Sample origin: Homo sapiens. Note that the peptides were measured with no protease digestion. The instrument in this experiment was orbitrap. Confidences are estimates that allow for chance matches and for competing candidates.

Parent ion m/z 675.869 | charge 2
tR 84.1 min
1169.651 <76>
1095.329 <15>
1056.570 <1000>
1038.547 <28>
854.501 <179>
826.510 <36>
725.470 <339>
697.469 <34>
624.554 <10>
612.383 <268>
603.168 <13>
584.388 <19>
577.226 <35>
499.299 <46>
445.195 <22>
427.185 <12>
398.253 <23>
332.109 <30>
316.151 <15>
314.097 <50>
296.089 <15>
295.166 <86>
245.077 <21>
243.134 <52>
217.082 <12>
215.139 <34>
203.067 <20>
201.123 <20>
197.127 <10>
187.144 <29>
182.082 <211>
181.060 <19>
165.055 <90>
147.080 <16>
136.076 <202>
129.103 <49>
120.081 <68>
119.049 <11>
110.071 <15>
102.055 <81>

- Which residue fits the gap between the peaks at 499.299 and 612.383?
  The spacing of 113.084 matches leucine or isoleucine (L/I), whose residue mass is 113.084.

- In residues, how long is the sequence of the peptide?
  It has 11 residues.

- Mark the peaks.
  m/z 182.082: y1
m/z 295.166: y2
m/z 398.253: b3
m/z 499.299: b4
m/z 612.383: b5
m/z 725.470: b6
m/z 854.501: b7
m/z 1056.570: b9
m/z 1169.651: b10
m/z 1038.547: b9-H2O
m/z 584.388: a5
m/z 697.469: a6
m/z 826.510: a7
m/z 187.144: internal LT-CO
m/z 197.127: internal LT-H2O
m/z 203.067: internal SD
m/z 215.139: internal LT
m/z 217.082: internal ES
m/z 243.134: internal LE
m/z 314.097: internal ESD-H2O
m/z 316.151: internal SDL
m/z 332.109: internal ESD
m/z 445.195: internal LESD
m/z 102.055: E immonium
m/z 136.076: Y immonium

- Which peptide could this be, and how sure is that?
  1. RQLTLLESDLY (high)